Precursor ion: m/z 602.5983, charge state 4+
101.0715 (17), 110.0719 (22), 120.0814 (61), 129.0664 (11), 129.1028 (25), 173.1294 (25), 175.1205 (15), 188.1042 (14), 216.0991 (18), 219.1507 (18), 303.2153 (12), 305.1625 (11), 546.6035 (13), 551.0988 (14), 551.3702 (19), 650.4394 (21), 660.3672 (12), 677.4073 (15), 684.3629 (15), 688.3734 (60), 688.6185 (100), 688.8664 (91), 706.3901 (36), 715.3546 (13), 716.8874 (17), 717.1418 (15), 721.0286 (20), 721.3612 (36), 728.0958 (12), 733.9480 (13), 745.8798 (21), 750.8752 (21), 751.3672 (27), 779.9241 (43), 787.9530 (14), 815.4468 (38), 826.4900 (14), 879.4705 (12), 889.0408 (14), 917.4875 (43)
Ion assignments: 101.0715 immonium Q, 120.0814 immonium F, 175.1205 y1, 551.3702 b5, 650.4394 b6, 660.3672 y6, 706.3901 y13++, 779.9241 y14++, 815.4468 y15++, 826.4900 y8-H2O, 879.4705 y16++
Sequences that fit:
* AIRPLVQAFGERPQALSEVGLR (90%)
Elemental formula: C107H179N33O30 | Monoisotopic mass: 2406.3496 Da | Explained intensity: 28% | Bonds covered: 7 of 21 | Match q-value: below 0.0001 | From protein: DUF3786 domain-containing protein (DEACI_1749, A0A8S0XCK6) | Observed mass: 2406.364 Da | Residues whose order the peaks leave open: A1-L5, G10-L16, S17-L21

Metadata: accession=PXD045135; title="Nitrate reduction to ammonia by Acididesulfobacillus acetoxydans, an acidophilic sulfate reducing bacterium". The biological source of the sample is Acididesulfobacillus acetoxydans. Sample conditions: strain: DSM 29876; material: cells; medium: anoxic basal medium with glycerol and yeast extract; time: mid-exponential phase; treatment: sulfate as electron acceptor (20 mM sulfate). The sample was digested using trypsin. Note that the data were acquired on Orbitrap Exploris 480 with HCD fragmentation.